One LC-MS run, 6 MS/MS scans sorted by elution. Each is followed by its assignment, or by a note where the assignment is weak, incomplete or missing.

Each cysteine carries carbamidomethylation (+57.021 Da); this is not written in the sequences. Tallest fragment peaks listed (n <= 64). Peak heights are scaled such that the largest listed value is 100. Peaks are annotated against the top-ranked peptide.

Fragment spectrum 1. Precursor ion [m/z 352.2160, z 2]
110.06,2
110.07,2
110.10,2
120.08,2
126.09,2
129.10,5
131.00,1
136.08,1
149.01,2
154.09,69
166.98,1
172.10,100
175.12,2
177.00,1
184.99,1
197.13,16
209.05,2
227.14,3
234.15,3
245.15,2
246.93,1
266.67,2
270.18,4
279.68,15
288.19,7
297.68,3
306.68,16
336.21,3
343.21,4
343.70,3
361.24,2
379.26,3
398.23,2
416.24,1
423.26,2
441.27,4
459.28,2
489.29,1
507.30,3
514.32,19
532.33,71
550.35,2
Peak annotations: no assignments
Candidates: no reliable match

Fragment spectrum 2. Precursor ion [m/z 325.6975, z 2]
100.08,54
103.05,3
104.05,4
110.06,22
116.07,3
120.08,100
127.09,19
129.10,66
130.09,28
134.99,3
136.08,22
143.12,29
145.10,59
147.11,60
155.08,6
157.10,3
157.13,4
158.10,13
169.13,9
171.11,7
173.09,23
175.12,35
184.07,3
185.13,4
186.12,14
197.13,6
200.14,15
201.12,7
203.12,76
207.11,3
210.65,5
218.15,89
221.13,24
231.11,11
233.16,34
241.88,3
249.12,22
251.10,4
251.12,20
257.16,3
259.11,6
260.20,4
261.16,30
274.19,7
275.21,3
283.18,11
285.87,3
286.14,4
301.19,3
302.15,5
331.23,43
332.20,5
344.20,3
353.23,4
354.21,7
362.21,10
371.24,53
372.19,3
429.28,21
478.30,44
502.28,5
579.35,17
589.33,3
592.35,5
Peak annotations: no assignments
Candidates: no peptide assigned

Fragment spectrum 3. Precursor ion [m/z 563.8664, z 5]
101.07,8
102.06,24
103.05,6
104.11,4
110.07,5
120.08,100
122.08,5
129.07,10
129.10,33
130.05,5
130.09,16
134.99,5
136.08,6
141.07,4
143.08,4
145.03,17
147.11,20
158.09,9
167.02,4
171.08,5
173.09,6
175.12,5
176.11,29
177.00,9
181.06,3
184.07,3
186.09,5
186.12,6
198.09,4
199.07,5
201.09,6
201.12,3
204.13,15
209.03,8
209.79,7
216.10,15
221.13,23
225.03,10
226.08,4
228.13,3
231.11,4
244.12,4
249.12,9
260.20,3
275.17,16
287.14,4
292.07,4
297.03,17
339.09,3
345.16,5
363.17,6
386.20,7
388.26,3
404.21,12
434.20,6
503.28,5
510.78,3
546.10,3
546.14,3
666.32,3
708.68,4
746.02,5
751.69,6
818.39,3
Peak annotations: no assignments
Candidates: no peptide assigned

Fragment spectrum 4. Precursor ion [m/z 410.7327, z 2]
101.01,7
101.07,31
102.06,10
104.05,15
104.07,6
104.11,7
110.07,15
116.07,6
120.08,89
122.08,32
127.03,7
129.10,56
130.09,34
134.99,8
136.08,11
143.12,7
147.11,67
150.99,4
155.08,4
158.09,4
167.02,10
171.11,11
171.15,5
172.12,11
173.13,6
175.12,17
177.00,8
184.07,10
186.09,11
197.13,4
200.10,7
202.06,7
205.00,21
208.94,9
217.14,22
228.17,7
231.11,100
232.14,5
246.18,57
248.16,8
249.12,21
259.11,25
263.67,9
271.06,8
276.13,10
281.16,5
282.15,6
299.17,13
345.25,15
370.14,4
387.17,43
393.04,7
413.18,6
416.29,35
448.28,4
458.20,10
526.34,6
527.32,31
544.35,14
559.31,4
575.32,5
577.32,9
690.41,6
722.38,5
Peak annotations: 101.07 -> imm(Q); 102.06 -> a1; 120.08 -> imm(F); 129.10 -> y1-H2O; 130.09 -> y1-NH3; 143.12 -> int(AV-CO); 147.11 -> y1; 171.11 -> int(AV); 200.10 -> int(QA); 228.17 -> y2-H2O; 246.18 -> y2; 249.12 -> a2; 259.11 -> b2-H2O; 276.13 -> int(FQ); 299.17 -> int(QAV); 345.25 -> y3; 387.17 -> b3-H2O; 416.29 -> y4; 458.20 -> b4-H2O; 527.32 -> y5-NH3; 544.35 -> y5
Candidates:
- EFQAVVK, 0.90
Formula: C38H61N9O11 | Theoretical neutral mass: 819.4491 Da | Bonds covered: 5 of 6

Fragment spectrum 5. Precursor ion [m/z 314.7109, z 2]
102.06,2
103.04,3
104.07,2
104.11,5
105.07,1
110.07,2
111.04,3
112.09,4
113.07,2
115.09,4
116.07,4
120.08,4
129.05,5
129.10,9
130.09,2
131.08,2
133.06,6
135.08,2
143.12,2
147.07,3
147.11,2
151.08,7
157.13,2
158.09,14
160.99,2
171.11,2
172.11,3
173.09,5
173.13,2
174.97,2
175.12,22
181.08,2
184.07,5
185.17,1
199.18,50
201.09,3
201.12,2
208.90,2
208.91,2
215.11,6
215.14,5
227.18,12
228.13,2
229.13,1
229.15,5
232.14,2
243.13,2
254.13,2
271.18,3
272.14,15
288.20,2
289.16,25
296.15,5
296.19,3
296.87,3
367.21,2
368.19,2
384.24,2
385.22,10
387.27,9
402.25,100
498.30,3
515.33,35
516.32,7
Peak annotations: no assignments
Candidates: none found

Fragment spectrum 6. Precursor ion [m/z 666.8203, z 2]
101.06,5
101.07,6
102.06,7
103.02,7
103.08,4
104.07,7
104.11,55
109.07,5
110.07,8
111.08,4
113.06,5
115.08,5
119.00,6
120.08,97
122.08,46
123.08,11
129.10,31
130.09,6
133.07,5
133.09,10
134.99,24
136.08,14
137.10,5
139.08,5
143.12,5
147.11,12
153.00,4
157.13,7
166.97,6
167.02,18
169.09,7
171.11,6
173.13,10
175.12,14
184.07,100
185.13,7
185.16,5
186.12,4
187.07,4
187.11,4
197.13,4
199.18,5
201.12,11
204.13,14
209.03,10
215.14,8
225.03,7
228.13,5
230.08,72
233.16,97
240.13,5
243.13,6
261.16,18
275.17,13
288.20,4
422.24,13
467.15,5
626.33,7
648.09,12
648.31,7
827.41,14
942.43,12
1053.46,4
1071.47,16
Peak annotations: no assignments
Candidates: unassigned
Seems to contain ions of: FIEDGGSGFFAGK/2 at m/z 666.32, with 147.11 -> y1; 204.13 -> y2; 261.16 -> b2; 275.17 -> y3; 422.24 -> y4; 626.33 -> y6; 827.41 -> y9; 942.43 -> y10; 1071.47 -> y11

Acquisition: Biological source: Macrostomum lignano. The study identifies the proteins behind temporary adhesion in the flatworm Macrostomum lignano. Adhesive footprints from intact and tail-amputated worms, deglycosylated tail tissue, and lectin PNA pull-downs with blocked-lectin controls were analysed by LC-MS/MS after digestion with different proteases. Conditions of this sample: strain: DV1. The digesting enzyme was trypsin. MS/MS on Q Exactive, fragmentation by HCD.